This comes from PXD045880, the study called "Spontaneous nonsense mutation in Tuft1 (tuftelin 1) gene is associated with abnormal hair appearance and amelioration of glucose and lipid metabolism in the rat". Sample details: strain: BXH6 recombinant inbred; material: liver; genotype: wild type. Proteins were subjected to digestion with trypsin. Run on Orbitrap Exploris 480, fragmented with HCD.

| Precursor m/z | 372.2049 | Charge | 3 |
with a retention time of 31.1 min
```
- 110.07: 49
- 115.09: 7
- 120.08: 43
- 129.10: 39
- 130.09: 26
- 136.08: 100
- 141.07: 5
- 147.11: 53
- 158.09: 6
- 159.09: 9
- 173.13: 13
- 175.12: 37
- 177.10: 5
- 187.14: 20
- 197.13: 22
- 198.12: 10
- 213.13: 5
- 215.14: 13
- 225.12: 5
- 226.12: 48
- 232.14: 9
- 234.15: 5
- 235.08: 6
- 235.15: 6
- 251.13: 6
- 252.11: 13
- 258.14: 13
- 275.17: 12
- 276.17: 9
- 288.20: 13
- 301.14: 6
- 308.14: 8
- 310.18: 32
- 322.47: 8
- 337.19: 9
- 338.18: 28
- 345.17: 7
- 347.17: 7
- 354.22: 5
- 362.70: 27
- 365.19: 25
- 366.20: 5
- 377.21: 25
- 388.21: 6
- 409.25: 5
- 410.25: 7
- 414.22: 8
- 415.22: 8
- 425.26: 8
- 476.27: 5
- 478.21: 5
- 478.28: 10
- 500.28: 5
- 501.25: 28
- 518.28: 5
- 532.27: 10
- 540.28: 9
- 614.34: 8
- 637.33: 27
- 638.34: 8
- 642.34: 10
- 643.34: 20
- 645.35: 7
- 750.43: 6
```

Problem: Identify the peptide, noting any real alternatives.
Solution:
- INHLPYTTR, probability 0.98

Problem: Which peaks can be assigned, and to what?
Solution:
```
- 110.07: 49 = immonium H
- 115.09: 7 = none
- 120.08: 43 = none
- 129.10: 39 = none
- 130.09: 26 = none
- 136.08: 100 = immonium Y
- 141.07: 5 = none
- 147.11: 53 = none
- 158.09: 6 = y1-NH3
- 159.09: 9 = none
- 173.13: 13 = none
- 175.12: 37 = y1
- 177.10: 5 = none
- 187.14: 20 = none
- 197.13: 22 = none
- 198.12: 10 = none
- 213.13: 5 = none
- 215.14: 13 = none
- 225.12: 5 = none
- 226.12: 48 = none
- 232.14: 9 = none
- 234.15: 5 = none
- 235.08: 6 = none
- 235.15: 6 = none
- 251.13: 6 = none
- 252.11: 13 = none
- 258.14: 13 = none
- 275.17: 12 = none
- 276.17: 9 = y2
- 288.20: 13 = none
- 301.14: 6 = none
- 308.14: 8 = none
- 310.18: 32 = none
- 322.47: 8 = none
- 337.19: 9 = none
- 338.18: 28 = none
- 345.17: 7 = none
- 347.17: 7 = none
- 354.22: 5 = none
- 362.70: 27 = none
- 365.19: 25 = b3
- 366.20: 5 = precursor-H2O³⁺
- 377.21: 25 = y3
- 388.21: 6 = none
- 409.25: 5 = none
- 410.25: 7 = none
- 414.22: 8 = none
- 415.22: 8 = none
- 425.26: 8 = none
- 476.27: 5 = none
- 478.21: 5 = none
- 478.28: 10 = b4
- 500.28: 5 = none
- 501.25: 28 = none
- 518.28: 5 = none
- 532.27: 10 = none
- 540.28: 9 = y4
- 614.34: 8 = none
- 637.33: 27 = y5
- 638.34: 8 = none
- 642.34: 10 = none
- 643.34: 20 = none
- 645.35: 7 = none
- 750.43: 6 = y6
```